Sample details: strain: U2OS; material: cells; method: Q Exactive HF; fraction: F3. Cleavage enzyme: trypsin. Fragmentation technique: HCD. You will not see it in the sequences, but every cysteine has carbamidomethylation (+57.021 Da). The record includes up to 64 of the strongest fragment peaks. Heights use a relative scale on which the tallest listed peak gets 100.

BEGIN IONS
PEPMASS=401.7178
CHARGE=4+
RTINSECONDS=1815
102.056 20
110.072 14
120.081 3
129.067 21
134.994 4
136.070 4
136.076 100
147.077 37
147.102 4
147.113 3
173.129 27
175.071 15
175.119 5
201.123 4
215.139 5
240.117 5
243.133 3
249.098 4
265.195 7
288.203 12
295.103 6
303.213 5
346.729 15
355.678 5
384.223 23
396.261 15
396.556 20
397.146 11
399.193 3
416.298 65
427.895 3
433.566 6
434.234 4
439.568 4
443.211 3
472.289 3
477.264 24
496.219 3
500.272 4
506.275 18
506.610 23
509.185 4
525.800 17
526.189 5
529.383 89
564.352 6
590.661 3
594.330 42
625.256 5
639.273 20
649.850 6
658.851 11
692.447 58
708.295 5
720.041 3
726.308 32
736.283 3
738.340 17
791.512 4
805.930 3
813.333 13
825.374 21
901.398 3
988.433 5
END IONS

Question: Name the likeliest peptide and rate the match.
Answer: SSLEHGSDVYLLRK 0.99

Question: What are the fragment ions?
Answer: 102.06 = immonium E, 110.07 = immonium H, 136.08 = immonium Y, 147.08 = a2, 147.11 = y1, 173.13 = SL-28 internal, 175.07 = b2, 201.12 = SL internal, 215.14 = LE-28 internal, 243.13 = LE internal, 265.20 = y4(2+), 303.21 = y2, 346.73 = y5(2+), 396.26 = y6(2+), 396.56 = y10(3+), 397.15 = HGSD internal, 416.30 = y3, 439.57 = y11(3+), 477.26 = y12(3+), 506.28 = y13(3+), 506.61 = y13(3+) iso1, 525.80 = y9(2+), 529.38 = y4, 594.33 = y10(2+), 649.85 = y11-18(2+), 658.85 = y11(2+), 692.45 = y5, 791.51 = y6, 813.33 = b8